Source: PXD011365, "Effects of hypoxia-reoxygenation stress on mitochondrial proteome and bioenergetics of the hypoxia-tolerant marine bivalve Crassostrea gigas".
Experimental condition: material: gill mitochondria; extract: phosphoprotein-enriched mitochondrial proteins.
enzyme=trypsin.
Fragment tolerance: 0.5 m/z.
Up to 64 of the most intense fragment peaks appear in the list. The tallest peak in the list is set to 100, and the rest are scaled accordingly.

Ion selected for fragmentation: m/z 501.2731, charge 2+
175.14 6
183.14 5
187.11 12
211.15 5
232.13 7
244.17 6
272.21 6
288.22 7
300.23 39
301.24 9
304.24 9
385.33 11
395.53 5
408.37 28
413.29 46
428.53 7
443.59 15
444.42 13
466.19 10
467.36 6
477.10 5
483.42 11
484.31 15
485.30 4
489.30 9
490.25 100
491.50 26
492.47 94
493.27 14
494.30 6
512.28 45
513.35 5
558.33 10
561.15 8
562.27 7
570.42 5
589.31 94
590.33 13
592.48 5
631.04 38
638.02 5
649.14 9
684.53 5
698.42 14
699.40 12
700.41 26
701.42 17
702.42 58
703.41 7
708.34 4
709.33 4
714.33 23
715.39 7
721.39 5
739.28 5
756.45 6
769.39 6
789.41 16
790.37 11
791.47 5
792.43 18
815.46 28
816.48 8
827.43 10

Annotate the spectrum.
y1 +R	175.14
y2 +E	304.24
y3 +W	490.25
y4 +V	589.31
y5 +L	702.42
y6 +L	815.46
y6²⁺	408.37
b2 +GE	187.11
b3 +L	300.23
b4 +L	413.29
b5 +V	512.28
b6 +W	698.42
b7 +E	827.43
a3	272.21
a5	484.31
prec-H2O²⁺	492.47
b5 iso1	513.35
y4 iso1	590.33
y5 iso1	703.41
y6 iso1	816.48

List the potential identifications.
GELLVWER
Match confidence: 0.99
Competing matches: none found

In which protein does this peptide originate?
Calcium-binding mitochondrial carrier protein SCaMC-2 (CGI_10017741, K1QR48), residues 278 to 285.

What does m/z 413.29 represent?
It is b4 at m/z 413.29: the first 4 residues (GELL), charge 1+.

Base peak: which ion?
Ion: y3. m/z: 490.25. Corresponds to the last 3 residues (WER), charge 1+.

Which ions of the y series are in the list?
y1, y2, y3, y4, y5 and y6.